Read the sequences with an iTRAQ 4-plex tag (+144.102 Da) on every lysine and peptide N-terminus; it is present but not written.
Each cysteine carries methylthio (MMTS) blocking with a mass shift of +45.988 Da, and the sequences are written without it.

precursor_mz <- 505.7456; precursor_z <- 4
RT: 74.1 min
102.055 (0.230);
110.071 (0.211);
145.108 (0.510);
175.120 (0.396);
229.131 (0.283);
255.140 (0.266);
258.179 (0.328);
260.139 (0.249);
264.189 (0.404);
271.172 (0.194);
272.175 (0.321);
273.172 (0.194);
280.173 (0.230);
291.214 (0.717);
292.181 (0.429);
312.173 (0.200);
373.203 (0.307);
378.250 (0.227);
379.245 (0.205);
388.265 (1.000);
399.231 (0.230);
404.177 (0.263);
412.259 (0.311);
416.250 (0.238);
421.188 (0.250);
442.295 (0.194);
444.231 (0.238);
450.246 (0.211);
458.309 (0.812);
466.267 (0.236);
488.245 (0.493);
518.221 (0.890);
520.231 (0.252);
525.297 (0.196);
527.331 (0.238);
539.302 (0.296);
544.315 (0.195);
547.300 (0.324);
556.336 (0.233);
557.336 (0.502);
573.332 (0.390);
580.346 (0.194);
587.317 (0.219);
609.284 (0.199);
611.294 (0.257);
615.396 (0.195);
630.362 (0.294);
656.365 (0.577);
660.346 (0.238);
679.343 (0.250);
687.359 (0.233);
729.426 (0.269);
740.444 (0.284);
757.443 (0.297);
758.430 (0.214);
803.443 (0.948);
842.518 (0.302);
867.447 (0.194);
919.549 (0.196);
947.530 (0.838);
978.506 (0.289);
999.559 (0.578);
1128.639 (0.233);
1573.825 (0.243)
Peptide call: QRLGASLEEASSEPCPR - strong
Monoisotopic mass: 2018.9635 Da
Error: -5.1 ppm
Bonds covered: 7 of 16
Fragment assignments:
| m/z | ion |
|---|---|
| 518.22 | y4 |
| 999.56 | b8 |
| 145.11 | tag ion |
| 175.12 | y1 |
| 272.18 | y2 |
| 757.44 | b6 |
| 687.36 | b12^2 |
| 102.06 | immonium E |
| 273.17 | b1 |

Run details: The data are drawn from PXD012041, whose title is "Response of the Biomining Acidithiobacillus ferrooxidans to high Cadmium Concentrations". The analysed material came from Acidithiobacillus ferrooxidans ATCC 53993. Conditions of this sample: strain: ATCC 53993; material: cells; itraq mix: control (114), adapted to 100 mM CdSO4 (115), 60 min shock in 75 mM CdSO4 (116). Digestion: trypsin. Note that the instrument was TripleTOF 5600.